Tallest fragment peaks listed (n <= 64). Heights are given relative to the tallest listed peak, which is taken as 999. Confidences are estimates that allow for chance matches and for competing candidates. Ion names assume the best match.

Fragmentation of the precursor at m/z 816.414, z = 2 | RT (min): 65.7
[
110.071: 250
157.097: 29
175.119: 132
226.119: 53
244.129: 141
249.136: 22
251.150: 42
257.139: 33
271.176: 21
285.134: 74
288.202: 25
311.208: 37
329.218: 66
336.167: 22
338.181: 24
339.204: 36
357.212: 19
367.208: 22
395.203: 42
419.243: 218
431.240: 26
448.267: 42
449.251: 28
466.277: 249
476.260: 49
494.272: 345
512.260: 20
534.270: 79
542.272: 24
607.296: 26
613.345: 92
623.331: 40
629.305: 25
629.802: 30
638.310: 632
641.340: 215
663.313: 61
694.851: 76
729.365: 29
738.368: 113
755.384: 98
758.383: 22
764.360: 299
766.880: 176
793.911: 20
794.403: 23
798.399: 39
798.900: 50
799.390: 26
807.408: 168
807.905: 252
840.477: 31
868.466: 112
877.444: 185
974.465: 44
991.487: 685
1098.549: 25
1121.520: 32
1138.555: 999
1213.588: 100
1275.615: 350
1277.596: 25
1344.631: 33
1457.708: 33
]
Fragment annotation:
* 175.119 = y1
* 288.202 = y2
* 419.243 = y3
* 534.270 = y4
* 663.313 = y5
* 764.360 = y6
* 877.444 = y7
* 991.487 = y8
* 1138.555 = y9
* 1275.615 = y10
* 638.310 = y10++
* 694.851 = y11++
* 738.368 = y12++
* 766.880 = y13++
* 157.097 = b2
* 244.129 = b3
* 357.212 = b4
* 494.272 = b5
* 641.340 = b6
* 755.384 = b7
* 868.466 = b8
* 1098.549 = b10
* 1213.588 = b11
* 607.296 = b11++
* 1344.631 = b12
* 1457.708 = b13
* 271.176 = y2-NH3
* 974.465 = y8-NH3
* 1121.520 = y9-NH3
* 629.305 = y10-H2O++
* 629.802 = y10-NH3++
* 226.119 = b3-H2O
* 339.204 = b4-H2O
* 476.260 = b5-H2O
* 623.331 = b6-H2O
* 329.218 = a4
* 466.277 = a5
* 613.345 = a6
* 840.477 = a8
* 807.408 = parent-H2O++
* 807.905 = parent-NH3++
* 251.150 = internal-LH
* 257.139 = internal-HF-CO
* 285.134 = internal-HF
* 338.181 = internal-SLH
* 395.203 = internal-GSLH
* 512.260 = internal-LHFN
* 110.071 = Imm-H
Best hit: VGSLHFNITEDMLR (almost certain, 99%)
Mods: none; Molecular formula: C71H114N20O22S; Monoisotopic mass: 1630.8137 Da; Backbone bonds with an ion: 13 of 13; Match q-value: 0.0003

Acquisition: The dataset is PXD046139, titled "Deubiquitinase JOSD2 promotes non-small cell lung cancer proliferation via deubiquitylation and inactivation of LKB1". Taxonomy: Homo sapiens. The study asks how the deubiquitinase JOSD2 promotes non-small cell lung cancer growth, and it identifies LKB1 as a substrate whose kinase activity JOSD2 suppresses. Experimental condition: material: cell lysate affinity pull-down. Digested with trypsin. Instrument: Q Exactive Plus, HCD.